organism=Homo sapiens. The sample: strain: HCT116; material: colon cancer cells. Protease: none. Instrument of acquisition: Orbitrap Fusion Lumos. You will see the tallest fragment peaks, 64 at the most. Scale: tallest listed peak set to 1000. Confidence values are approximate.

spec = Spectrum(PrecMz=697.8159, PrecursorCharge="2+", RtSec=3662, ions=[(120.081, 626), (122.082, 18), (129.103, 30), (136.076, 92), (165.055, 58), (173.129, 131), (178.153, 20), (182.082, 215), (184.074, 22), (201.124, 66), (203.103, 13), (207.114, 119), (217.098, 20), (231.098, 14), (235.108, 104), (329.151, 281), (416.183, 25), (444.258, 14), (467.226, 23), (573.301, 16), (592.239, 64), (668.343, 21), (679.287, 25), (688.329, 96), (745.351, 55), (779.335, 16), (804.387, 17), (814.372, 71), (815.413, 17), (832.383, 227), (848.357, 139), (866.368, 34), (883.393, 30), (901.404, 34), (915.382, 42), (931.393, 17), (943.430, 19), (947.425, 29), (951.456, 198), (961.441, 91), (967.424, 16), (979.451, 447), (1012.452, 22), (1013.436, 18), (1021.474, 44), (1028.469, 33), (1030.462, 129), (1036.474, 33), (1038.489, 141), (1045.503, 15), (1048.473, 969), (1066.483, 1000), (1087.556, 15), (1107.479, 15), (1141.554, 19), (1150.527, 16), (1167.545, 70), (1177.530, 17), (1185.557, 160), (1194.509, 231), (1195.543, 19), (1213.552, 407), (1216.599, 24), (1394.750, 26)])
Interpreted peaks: b10 1066.483; b10-H2O 1048.473; immonium F 120.081; b9 979.451; b11 1213.552; y2 329.151; y10 1194.509; b8 832.383; y1 182.082; a9 951.456; a11 1185.557; a10 1038.489; a2 173.129; internal-SF-CO 207.114; internal-SF 235.108; b6 688.329; immonium Y 136.076; b9-H2O 961.441; b8-H2O 814.372; b2 201.124; b7 745.351; y3 416.183; internal-SF-H2O 217.098; b11-H2O 1195.543; a8 804.387; b5 573.301; y9 1107.479; b4 444.258
Match: TVSREDGSFSFY
Confidence: 0.99
Mods: none
Elemental formula: C62H87N15O22
Theoretical neutral mass: 1393.6150 Da
Bonds covered: 10 of 11
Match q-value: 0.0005